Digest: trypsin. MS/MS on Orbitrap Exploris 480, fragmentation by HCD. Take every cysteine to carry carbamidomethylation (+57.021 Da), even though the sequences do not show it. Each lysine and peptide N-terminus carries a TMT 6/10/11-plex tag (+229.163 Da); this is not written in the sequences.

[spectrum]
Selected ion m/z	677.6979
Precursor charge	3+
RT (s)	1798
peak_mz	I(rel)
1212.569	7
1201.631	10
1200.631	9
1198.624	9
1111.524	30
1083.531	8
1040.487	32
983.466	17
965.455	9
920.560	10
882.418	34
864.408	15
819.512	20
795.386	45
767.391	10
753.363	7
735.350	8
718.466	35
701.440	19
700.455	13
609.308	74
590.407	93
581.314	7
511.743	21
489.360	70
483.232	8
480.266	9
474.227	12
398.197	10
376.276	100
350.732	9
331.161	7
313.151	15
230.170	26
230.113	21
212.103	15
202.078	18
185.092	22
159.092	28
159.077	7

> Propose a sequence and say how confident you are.
SYEWSTGATTQTIK, probability 99%

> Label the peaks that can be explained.
159.077 = int TG; 159.092 = W immonium; 212.103 = int TQ-18; 230.113 = int TQ; 230.170 = tag ion; 313.151 = int TTQ-18; 331.161 = int TTQ; 350.732 = y4-18^2; 376.276 = y1; 480.266 = b2; 489.360 = y2; 581.314 = a3; 590.407 = y3; 609.308 = b3; 700.455 = y4-18; 701.440 = y4-17; 718.466 = y4; 767.391 = a4; 795.386 = b4; 819.512 = y5; 864.408 = b5-18; 882.418 = b5; 920.560 = y6; 965.455 = b6-18; 983.466 = b6; 1040.487 = b7; 1083.531 = a8; 1111.524 = b8; 1212.569 = b9

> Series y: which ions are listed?
y1, y2, y3, y4, y5 and y6.

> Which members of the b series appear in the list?
b2, b3, b4, b5, b6, b7, b8 and b9.